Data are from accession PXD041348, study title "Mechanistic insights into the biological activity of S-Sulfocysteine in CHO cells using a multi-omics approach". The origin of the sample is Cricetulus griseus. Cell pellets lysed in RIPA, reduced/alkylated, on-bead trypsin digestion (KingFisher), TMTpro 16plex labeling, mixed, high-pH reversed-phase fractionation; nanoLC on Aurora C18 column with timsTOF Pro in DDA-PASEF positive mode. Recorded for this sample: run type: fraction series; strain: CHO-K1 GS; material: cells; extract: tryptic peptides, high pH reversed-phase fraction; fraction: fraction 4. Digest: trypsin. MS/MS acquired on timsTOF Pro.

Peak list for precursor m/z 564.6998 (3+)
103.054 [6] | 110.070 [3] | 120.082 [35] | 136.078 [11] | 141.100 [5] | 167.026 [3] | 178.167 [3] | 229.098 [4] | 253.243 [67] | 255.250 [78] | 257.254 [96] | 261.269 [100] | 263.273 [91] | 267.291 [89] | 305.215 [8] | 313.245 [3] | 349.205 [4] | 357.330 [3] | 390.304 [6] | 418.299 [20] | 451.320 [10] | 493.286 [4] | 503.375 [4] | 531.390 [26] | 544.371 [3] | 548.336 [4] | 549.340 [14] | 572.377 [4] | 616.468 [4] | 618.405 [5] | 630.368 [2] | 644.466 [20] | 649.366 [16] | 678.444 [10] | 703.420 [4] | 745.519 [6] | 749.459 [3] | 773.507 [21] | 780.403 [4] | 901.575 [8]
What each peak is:
y1 +K(+304.21)	451.32
y3 +LN	678.44
b1 +(+304.21)-L	418.30
b2 +L	531.39
b3 +L	644.47
b4 +E	773.51
b5 +Q	901.58
y2-NH3	548.34
a1	390.30
a3	616.47
a4	745.52
tag ion	305.22
Best match: (+304.21)-LLLEQILNK(+304.21)
Match confidence: 99%
Also possible: none close
Modifications: a TMTpro tag on the N-terminus and a TMTpro tag on K9 | Matched intensity: 18% | Cleavages seen: 7 of 8 | Protein match: Origin recognition complex subunit 5 (Orc5, Q4U3P9) | Residues: 71-79 | Organism: Cricetulus griseus | Precursor neutral mass: 1691.078 Da